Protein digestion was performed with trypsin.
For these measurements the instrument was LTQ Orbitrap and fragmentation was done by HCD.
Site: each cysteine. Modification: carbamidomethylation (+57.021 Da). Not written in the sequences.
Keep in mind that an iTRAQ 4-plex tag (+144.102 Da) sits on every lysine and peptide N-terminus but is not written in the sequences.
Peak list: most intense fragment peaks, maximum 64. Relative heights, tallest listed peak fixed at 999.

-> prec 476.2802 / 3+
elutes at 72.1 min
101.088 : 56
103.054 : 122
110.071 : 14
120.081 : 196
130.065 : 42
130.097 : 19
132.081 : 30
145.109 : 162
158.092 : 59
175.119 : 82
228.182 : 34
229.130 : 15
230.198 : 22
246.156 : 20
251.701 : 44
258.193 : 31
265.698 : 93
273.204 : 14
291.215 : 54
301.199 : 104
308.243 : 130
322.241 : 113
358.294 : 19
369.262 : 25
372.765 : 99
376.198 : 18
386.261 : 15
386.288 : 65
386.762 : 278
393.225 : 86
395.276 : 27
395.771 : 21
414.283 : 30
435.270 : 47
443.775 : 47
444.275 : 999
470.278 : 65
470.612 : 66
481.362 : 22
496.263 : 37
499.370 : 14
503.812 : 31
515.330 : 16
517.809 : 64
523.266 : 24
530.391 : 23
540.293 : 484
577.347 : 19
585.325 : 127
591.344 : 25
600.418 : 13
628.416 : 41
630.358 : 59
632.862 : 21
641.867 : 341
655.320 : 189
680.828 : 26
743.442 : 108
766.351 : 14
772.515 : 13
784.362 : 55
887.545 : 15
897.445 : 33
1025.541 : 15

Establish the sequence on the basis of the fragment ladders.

The uncharged mass of the precursor at m/z 476.2802 (3+) is 1425.819 Da.

y ladder from the C-terminus, baseline water + proton = 19.018:
y1 175.119: +156.101 = R
y2 246.156: +71.037 = A
y3 393.225: +147.069 = F
y4 540.293: +147.068 = F
y5 655.320: +115.027 = D
y6 784.362: +129.042 = E
y7 897.445: +113.083 = L/I
Whole peptide (MH+) minus the last y ion: 529.38 = possibly K(+144.10) + L/I, after taking off the terminal +144.10

Starting from a proton (1.007), the b series reads from the N-terminus:
b1 258.193: +257.186 = L/I with the terminal +144.10
b2 530.391: +272.198 = K(+144.10)
b4 772.515: +242.124 = possibly E + L/I
b5 887.545: +115.030 = D

The peptide LKLEDFFAR is the match, with a theoretical mass of 1425.822 Da. Caveat: nothing in these steps tells L from I.

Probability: 99%
Fragment matches:
175.119 y1
246.156 y2
393.225 y3
540.293 y4
655.320 y5
784.362 y6
897.445 y7
585.325 y8^2
258.193 b1
530.391 b2
265.698 b2^2
322.241 b3^2
772.515 b4
386.762 b4^2
887.545 b5
444.275 b5^2
517.809 b6^2
591.344 b7^2
158.092 y1-NH3
229.130 y2-NH3
376.198 y3-NH3
523.266 y4-NH3
766.351 y6-H2O
435.270 b5-H2O^2
230.198 a1
470.278 prec-H2O^3
358.294 internal KL-CO
386.288 internal KL
515.330 internal KLE
630.358 internal KLED
120.081 immonium F
145.109 whole tag
470.612 prec-H2O^3 iso1